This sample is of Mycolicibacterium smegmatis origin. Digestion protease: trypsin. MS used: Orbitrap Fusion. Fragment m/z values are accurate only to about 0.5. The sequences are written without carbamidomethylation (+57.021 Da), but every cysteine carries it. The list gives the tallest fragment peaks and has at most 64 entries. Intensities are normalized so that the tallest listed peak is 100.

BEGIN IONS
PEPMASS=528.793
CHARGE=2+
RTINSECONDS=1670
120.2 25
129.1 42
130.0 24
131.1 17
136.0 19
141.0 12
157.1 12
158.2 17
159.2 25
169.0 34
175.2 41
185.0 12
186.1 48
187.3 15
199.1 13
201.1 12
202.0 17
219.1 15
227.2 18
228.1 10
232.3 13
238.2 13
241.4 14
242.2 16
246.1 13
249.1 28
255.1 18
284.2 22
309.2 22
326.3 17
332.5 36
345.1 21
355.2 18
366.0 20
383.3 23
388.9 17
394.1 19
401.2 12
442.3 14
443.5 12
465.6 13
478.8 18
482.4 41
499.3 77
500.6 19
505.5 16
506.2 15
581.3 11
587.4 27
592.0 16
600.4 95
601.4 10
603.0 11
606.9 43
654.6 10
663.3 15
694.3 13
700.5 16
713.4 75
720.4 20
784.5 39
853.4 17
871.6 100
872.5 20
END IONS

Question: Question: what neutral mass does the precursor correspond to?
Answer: In daltons, 1055.571, from (m/z − 1.00728) × 2.

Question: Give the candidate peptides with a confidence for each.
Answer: GQSALTGPVAR
Match confidence: near certain, 99%

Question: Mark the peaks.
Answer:
* 158.2 = a2 or y1-NH3
* 169.0 = b2-NH3
* 175.2 = y1
* 186.1 = b2
* 246.1 = y2
* 255.1 = b3-H2O
* 326.3 = b4-H2O
* 442.3 = y4
* 499.3 = y5
* 600.4 = y6
* 601.4 = y6 M+1
* 694.3 = b8-H2O
* 713.4 = y7
* 784.5 = y8
* 871.6 = y9
* 872.5 = y9 M+1

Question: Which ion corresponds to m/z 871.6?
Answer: The peak at m/z 871.6 is assigned to y9, which represents the last 9 residues (SALTGPVAR), charge 1+.